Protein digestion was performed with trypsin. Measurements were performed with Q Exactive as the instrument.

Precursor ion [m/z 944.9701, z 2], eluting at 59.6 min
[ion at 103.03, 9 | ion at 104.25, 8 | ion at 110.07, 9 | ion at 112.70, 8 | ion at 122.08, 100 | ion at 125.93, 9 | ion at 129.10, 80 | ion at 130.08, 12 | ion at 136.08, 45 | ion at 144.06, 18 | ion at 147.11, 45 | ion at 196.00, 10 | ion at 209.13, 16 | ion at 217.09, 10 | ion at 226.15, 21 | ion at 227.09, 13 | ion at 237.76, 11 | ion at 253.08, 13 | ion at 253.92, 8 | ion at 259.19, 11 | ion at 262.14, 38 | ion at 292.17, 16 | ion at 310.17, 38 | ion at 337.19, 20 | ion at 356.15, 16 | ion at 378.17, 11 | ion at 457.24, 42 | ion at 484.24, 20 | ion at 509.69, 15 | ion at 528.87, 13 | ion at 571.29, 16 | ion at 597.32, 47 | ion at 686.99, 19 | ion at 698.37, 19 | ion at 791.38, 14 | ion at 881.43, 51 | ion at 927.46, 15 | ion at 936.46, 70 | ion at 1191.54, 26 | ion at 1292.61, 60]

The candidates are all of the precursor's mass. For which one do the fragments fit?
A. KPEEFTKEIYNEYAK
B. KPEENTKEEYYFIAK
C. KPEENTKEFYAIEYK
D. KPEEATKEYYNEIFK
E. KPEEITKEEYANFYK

KPEEITKEEYANFYK, labeled E.

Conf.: 0.99
Assignments: y1 = 147.11; y2 = 310.17; y3 = 457.24; y4 = 571.29; y9 = 1191.54; y10 = 1292.61; b4 = 484.24; b5 = 597.32; b6 = 698.37; y1-H2O = 129.10; y2-H2O = 292.17; b2-NH3 = 209.13; b3-H2O = 337.19; precursor-NH3++ = 936.46; internal-PEE = 356.15; imm. Y = 136.08